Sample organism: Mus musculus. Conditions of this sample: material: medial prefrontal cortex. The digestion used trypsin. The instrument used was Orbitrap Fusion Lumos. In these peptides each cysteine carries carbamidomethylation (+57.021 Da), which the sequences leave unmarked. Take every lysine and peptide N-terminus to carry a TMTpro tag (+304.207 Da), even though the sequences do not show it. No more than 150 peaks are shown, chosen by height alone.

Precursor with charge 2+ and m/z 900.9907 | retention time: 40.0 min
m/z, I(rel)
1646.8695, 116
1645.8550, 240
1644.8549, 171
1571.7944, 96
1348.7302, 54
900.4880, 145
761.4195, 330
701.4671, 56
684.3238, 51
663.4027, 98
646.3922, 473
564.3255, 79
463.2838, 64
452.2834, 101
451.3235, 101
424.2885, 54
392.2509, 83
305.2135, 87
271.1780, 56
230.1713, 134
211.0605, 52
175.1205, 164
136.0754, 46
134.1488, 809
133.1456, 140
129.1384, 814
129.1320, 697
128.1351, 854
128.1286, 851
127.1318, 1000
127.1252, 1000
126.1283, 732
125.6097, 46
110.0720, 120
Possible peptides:
* SATVVYDDSTGLIR: 99%
PTMs: only the fixed ones; Molecular formula: C72[13C]7H130N18[15N]2O27; Theoretical neutral mass: 1799.9590 Da; Mass error: +4.4 ppm; Matched intensity: 84%; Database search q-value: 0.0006; Neutral mass: 1799.967 Da
Labelled peaks:
mz,ion
126.1283,reporter
127.1252,reporter
127.1318,reporter
128.1286,reporter
128.1351,reporter
129.1320,reporter
129.1384,reporter
133.1456,reporter
134.1488,reporter
136.0754,Imm-Y
175.1205,y1
271.1780,y2-NH3
305.2135,whole tag
392.2509,b1
463.2838,b2
564.3255,b3
646.3922,y6
663.4027,b4
761.4195,y7